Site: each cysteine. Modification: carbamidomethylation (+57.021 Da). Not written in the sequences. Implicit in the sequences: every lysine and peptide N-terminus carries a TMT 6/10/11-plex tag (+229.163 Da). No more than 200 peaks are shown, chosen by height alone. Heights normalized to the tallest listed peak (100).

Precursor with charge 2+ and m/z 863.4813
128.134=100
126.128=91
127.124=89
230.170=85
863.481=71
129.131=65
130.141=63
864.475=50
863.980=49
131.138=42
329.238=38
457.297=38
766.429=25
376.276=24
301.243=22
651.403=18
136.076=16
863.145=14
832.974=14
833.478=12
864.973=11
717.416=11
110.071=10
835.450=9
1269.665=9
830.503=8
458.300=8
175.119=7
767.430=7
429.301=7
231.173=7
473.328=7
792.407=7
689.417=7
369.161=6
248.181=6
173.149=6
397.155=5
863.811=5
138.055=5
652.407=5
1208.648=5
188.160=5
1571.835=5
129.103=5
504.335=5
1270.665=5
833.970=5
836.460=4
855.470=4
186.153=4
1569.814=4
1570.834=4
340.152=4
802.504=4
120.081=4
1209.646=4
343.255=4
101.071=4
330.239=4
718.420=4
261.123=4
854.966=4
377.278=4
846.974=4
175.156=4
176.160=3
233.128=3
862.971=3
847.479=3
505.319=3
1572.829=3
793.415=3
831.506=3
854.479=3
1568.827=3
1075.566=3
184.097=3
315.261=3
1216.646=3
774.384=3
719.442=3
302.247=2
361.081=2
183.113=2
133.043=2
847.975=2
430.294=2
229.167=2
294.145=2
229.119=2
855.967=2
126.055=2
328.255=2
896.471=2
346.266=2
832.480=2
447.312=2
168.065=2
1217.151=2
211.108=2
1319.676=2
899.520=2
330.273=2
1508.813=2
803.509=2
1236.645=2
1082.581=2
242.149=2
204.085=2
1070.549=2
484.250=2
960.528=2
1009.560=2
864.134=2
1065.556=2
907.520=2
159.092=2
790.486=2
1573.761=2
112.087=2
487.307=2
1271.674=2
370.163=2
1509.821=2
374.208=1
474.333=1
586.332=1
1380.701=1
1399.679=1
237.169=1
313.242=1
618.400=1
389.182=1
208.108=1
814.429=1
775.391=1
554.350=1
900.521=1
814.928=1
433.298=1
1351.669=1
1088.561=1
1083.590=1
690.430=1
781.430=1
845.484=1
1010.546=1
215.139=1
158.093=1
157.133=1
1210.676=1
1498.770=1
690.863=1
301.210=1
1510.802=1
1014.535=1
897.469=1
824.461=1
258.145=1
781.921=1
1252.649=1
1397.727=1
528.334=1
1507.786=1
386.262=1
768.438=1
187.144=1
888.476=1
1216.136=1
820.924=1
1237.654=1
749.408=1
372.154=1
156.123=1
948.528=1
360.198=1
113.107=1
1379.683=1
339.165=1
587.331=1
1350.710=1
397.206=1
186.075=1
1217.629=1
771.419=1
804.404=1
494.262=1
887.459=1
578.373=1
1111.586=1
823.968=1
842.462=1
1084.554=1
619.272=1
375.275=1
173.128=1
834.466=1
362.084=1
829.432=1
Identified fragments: no ion series assigned
Interpretation: unknown

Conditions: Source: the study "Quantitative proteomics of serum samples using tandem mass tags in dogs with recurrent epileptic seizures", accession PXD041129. Species: Canis lupus. Recorded for this sample: material: serum. Cleavage enzyme: trypsin. Instrument: Q Exactive.